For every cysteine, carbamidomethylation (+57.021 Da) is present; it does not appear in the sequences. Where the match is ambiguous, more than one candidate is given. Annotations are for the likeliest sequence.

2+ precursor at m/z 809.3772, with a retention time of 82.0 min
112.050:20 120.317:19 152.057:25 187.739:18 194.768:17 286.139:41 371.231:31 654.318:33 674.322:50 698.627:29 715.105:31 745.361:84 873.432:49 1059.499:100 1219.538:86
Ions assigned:
  286.139 b3
  674.322 y6
  745.361 y7
  873.432 y8
  1059.499 y9
  1219.538 y10
Best candidate: IGDLCWQAGDQQAR
ID confidence: 90%
PTMs: only the fixed ones
Elemental formula: C67H104N22O23S
Monoisotopic mass: 1616.7365 Da
Error: +2.0 ppm
Matched intensity: 65%
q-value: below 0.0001
Measured neutral mass: 1616.740 Da
Order not fixed by the main ion series: I1-D3, G9-R14

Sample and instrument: Species of origin: Salmonella enterica subsp. enterica serovar Typhimurium str. 14028S. Conditions of this sample: strain: 14028s (NCTC 12023); genotype: wild type; material: whole cell lysate; treatment: growth temperature 20 °C; medium: LB medium. Digestion protease: trypsin. What were the spectra measured on? Q Exactive.